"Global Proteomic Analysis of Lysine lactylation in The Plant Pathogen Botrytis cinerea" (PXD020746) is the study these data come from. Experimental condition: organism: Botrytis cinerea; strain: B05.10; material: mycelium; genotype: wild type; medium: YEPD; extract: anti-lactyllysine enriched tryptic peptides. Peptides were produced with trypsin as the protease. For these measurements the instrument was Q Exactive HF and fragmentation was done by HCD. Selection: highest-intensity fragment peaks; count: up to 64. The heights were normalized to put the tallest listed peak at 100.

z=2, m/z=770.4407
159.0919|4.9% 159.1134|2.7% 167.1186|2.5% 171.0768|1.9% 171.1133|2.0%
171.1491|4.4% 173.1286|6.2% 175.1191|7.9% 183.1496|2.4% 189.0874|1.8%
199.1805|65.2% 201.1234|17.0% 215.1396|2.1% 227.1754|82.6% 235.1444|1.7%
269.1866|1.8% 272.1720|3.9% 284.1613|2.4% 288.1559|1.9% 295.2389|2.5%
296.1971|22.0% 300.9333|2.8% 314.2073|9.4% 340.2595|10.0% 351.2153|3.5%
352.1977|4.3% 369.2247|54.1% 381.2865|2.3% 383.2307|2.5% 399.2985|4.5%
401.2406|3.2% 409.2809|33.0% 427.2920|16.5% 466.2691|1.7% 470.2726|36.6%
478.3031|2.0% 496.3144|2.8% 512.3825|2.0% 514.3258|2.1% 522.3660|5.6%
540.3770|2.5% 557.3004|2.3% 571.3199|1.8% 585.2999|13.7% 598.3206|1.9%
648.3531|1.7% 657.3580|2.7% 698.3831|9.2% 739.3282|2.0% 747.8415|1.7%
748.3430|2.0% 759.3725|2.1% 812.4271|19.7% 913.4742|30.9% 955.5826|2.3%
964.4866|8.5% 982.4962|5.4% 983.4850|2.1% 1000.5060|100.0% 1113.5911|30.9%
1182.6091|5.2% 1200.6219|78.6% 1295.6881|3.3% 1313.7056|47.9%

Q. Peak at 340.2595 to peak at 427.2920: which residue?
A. Subtraction gives 87.0325, which matches the residue mass of serine (S) (87.0320).

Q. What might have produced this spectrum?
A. LIISLSTNLDTPPR - 99%

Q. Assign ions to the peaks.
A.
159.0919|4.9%[n/a] 159.1134|2.7%[n/a] 167.1186|2.5%[n/a] 171.0768|1.9%[internal ST-H2O] 171.1133|2.0%[n/a]
171.1491|4.4%[n/a] 173.1286|6.2%[internal IS-CO] 175.1191|7.9%[y1+] 183.1496|2.4%[n/a] 189.0874|1.8%[internal ST]
199.1805|65.2%[a2+] 201.1234|17.0%[internal IS] 215.1396|2.1%[n/a] 227.1754|82.6%[b2+] 235.1444|1.7%[n/a]
269.1866|1.8%[n/a] 272.1720|3.9%[y2+] 284.1613|2.4%[n/a] 288.1559|1.9%[internal SLS] 295.2389|2.5%[n/a]
296.1971|22.0%[internal IIS-H2O] 300.9333|2.8%[n/a] 314.2073|9.4%[internal IIS] 340.2595|10.0%[b3+] 351.2153|3.5%[y3-H2O+]
352.1977|4.3%[y3-NH3+] 369.2247|54.1%[y3+] 381.2865|2.3%[n/a] 383.2307|2.5%[n/a] 399.2985|4.5%[a4+]
401.2406|3.2%[internal ISLS] 409.2809|33.0%[b4-H2O+] 427.2920|16.5%[b4+] 466.2691|1.7%[n/a] 470.2726|36.6%[y4+]
478.3031|2.0%[n/a] 496.3144|2.8%[n/a] 512.3825|2.0%[a5+] 514.3258|2.1%[n/a] 522.3660|5.6%[b5-H2O+]
540.3770|2.5%[b5+] 557.3004|2.3%[y10++] 571.3199|1.8%[n/a] 585.2999|13.7%[y5+] 598.3206|1.9%[n/a]
648.3531|1.7%[y12-H2O++] 657.3580|2.7%[y12++] 698.3831|9.2%[y6+] 739.3282|2.0%[n/a] 747.8415|1.7%[n/a]
748.3430|2.0%[n/a] 759.3725|2.1%[n/a] 812.4271|19.7%[y7+] 913.4742|30.9%[y8+] 955.5826|2.3%[b9+]
964.4866|8.5%[n/a] 982.4962|5.4%[y9-H2O+] 983.4850|2.1%[y9-NH3+] 1000.5060|100.0%[y9+] 1113.5911|30.9%[y10+]
1182.6091|5.2%[y11-H2O+] 1200.6219|78.6%[y11+] 1295.6881|3.3%[y12-H2O+] 1313.7056|47.9%[y12+]

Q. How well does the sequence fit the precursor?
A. Computed m/z 770.4407, giving 0.0 ppm error.

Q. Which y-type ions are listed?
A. y1, y2, y3, y4, y5, y6, y7, y8, y9, y10, y11 and y12.

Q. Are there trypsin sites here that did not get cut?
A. No site was missed.